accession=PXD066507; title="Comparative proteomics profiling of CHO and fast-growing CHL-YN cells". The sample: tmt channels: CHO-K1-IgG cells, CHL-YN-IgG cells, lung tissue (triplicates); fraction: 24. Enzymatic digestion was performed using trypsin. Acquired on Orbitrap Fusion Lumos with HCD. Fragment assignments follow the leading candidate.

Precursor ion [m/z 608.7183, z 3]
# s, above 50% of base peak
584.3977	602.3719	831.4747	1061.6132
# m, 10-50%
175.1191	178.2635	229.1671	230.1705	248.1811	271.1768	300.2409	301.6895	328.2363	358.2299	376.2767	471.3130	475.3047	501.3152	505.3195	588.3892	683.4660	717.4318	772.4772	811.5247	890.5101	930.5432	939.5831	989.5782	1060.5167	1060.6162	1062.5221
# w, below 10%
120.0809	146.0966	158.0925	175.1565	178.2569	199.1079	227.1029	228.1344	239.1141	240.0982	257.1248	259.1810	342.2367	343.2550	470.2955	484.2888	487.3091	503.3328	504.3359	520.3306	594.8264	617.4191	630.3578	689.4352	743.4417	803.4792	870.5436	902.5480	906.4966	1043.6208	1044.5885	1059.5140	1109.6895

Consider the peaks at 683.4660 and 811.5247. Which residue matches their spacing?
The gap is 128.0587, which matches glutamine (Q), residue mass 128.0586.

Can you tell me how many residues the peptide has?
A total of 12 residues.

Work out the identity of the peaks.
m/z 230.1705: whole tag
m/z 301.6895: y3²⁺
m/z 358.2299: b1
m/z 376.2767: y1
m/z 471.3130: b2
m/z 487.3091: y2-H2O
m/z 505.3195: y2
m/z 584.3977: b3
m/z 602.3719: y3
m/z 683.4660: b4
m/z 772.4772: y5
m/z 811.5247: b5
m/z 939.5831: b6
m/z 1109.6895: b8

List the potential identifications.
[+229.1629]-QLLVQQLGLPEK[+229.1629], very high

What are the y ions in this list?
y1, y2, y3 and y5.

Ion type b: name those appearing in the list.
b1, b2, b3, b4, b5, b6 and b8.

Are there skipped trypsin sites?
Count: 0.